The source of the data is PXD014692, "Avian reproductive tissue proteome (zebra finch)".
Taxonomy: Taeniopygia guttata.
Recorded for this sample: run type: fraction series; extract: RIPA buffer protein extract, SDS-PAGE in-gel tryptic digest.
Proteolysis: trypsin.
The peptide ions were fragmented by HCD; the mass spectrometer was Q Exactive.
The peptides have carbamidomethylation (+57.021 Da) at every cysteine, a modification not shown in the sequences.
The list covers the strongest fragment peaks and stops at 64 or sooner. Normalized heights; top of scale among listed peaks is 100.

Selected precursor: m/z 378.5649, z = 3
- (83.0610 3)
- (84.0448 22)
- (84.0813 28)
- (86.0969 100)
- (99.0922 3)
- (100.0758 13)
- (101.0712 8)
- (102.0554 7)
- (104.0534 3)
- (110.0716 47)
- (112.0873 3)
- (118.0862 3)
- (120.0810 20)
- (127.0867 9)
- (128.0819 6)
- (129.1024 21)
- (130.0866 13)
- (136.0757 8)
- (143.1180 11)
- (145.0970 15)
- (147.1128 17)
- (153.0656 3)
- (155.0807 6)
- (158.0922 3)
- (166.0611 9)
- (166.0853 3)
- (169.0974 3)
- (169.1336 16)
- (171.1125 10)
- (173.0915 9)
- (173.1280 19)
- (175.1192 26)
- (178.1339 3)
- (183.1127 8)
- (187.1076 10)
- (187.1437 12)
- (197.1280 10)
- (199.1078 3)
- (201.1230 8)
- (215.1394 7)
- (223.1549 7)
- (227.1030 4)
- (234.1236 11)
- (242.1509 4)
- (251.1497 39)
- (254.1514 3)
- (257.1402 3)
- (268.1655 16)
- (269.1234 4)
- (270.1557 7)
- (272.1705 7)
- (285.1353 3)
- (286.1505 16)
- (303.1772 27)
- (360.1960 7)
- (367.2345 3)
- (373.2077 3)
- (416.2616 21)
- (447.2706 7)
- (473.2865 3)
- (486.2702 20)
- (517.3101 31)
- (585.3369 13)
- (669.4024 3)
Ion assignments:
ion	m/z
y1+	175.1192
y2+	303.1772
y3+	416.2616
y4+	517.3101
b2+	251.1497
b4+	447.2706
y1-NH3+	158.0922
y2-NH3+	286.1505
y6-H2O+	669.4024
a2+	223.1549
int. VA-CO	143.1180
int. PV-CO	169.1336
int. VA	171.1125
int. VT-CO	173.1280
int. VT-H2O	183.1127
int. TL-CO	187.1437
int. PV	197.1280
int. VT	201.1230
int. TL	215.1394
int. LQ	242.1509
int. PVA	268.1655
int. PVAV	367.2345
imm. Q-NH3	84.0448
imm. L/I	86.0969
imm. Q	101.0712
imm. H	110.0716
imm. R-NH3	112.0873
Putative peptide: LHPVAVTLQR (prob. 0.99)
Modified residues: none; Elemental formula: C51H88N16O13; Calculated mass: 1132.6717 Da; Share of listed intensity explained: 61%; Backbone bonds with an ion: 6 of 9; Protein's organism: Taeniopygia guttata; Precursor neutral mass: 1132.673 Da